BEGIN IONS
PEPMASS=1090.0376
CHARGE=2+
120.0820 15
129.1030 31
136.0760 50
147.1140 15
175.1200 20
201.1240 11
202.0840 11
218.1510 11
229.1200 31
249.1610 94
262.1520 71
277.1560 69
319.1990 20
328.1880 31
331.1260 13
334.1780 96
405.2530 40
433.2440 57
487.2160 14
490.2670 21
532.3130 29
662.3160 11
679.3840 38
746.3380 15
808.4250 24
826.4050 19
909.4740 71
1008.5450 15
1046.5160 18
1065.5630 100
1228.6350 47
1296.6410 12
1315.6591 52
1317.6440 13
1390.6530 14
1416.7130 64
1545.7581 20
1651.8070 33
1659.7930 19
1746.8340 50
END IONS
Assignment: YIGVSNETSYGVTEFVNTAK - 99%
Mods: none | Formula: C97H147N23O34
Assigned peaks:
mz,ion
120.0820,immonium F
129.1030,y1-H2O
136.0760,immonium Y
147.1140,y1
201.1240,y2-NH3
202.0840,internal SN
218.1510,y2
249.1610,a2
277.1560,b2
319.1990,y3
331.1260,internal SNE
334.1780,b3
405.2530,a4
433.2440,b4
532.3130,y5
679.3840,y6
746.3380,b7-NH3
808.4250,y7
909.4740,y8
1008.5450,y9
1065.5630,y10
1228.6350,y11
1315.6591,y12
1416.7130,y13
1545.7581,y14
1659.7930,y15
1746.8340,b16

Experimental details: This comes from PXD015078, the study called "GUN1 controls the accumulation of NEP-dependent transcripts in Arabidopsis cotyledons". The biological material was derived from Arabidopsis thaliana. The sample: strain: Col-0; genotype: wild type; material: seedlings (cotyledons); treatment: lincomycin; time: 6 days after sowing; extract: soluble protein fraction. Enzyme: trypsin. What were the spectra measured on? Q Exactive.